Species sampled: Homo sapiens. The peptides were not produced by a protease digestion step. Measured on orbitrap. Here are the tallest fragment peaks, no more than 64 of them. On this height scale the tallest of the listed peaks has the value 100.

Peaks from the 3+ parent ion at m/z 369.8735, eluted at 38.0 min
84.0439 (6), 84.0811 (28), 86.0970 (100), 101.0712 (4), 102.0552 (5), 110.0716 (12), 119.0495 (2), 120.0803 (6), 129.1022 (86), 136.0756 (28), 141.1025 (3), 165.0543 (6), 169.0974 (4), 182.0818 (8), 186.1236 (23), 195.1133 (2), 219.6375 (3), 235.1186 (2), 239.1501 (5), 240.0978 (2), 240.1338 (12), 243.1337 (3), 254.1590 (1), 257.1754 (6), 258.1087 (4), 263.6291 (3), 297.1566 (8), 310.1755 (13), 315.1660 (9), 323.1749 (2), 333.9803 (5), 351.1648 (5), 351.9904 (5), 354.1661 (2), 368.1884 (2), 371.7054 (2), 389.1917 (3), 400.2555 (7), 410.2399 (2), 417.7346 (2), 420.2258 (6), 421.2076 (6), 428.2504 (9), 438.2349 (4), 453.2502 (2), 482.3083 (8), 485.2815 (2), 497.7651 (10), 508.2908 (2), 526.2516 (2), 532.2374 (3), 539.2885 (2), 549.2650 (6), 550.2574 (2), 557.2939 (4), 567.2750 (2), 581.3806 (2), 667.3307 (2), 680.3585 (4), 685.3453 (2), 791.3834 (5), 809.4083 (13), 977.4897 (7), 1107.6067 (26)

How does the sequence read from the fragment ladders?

Since the precursor at m/z 369.8735 has charge 3+, its neutral mass is 1106.599 Da.

y series read C-terminus first; origin at water plus a proton (19.018):
y1 182.0818: +163.0640 = Y
y2 310.1755: +128.0937 = K
y3 438.2349: +128.0594 = Q
y4 567.2750: +129.0401 = E
y5 680.3585: +113.0835 = L/I
y6 809.4083: +129.0498 = E
Whole peptide (MH+) minus the last y ion: 298.20 = residues left unassigned

What the steps support is <gap 298.20>ELEQKY; they leave the rest open. Each L may be isoleucine.

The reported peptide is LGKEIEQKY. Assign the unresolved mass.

LGK accounts for the 298.20 gap (calc. 298.200).
Peptide mass: 1106.597 Da (calculated).

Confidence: confident, 99%
Ion assignments:
| m/z | ion |
|---|---|
| 84.04 | immonium E-H2O |
| 84.08 | immonium K-NH3 |
| 86.10 | immonium L/I |
| 101.07 | immonium Q |
| 102.06 | immonium E |
| 136.08 | immonium Y |
| 141.10 | b_3-H2O++ |
| 182.08 | y_1 |
| 297.16 | GKE-H2O internal |
| 310.18 | y_2 |
| 315.17 | GKE internal |
| 400.26 | a_4 |
| 410.24 | b_4-H2O |
| 420.23 | y_3-H2O |
| 421.21 | y_3-NH3 |
| 428.25 | b_4 |
| 438.23 | y_3 |
| 497.77 | y_8++ |
| 549.27 | y_4-H2O |
| 550.26 | y_4-NH3 |
| 567.28 | y_4 |
| 680.36 | y_5 |
| 791.38 | y_6-H2O |
| 809.41 | y_6 |
| 977.49 | y_8-NH3 |
| 1107.61 | parent |